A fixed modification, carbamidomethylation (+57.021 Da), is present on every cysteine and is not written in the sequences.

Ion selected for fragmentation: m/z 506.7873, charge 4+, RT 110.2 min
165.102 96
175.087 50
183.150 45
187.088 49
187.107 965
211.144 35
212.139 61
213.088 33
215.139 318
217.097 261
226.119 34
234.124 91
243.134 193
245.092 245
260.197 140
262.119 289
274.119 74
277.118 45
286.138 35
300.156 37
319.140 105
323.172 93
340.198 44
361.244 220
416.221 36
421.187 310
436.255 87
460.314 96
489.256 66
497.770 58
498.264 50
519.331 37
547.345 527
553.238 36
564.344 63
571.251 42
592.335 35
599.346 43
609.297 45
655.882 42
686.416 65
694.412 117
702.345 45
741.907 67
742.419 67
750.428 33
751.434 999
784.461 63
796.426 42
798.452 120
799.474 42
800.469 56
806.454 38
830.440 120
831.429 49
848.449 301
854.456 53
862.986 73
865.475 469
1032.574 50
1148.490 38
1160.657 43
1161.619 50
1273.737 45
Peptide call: IEGLDIHFIHVKPPQLPA
Reliability: 0.55
Alternatives: none in contention
What each peak is: y2 (187.11), a2 (215.14), b2 (243.13), int(GLD) (286.14), b3 (300.16), int(PPQ) (323.17), int(PPQL) (436.26), b13-NH3²⁺ (741.91), b13²⁺ (750.43), y14²⁺ (806.45), b15-NH3²⁺ (854.46), b15²⁺ (862.99)

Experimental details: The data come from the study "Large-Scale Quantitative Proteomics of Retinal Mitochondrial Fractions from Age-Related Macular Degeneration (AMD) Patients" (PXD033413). The biological source of the sample is Homo sapiens. Sample conditions: material: retinal pigment epithelium, organelle-enriched fraction; clinical group: early AMD (Minnesota Grading System stage 2). The digest was prepared with trypsin. For these measurements the instrument was Orbitrap Fusion Lumos.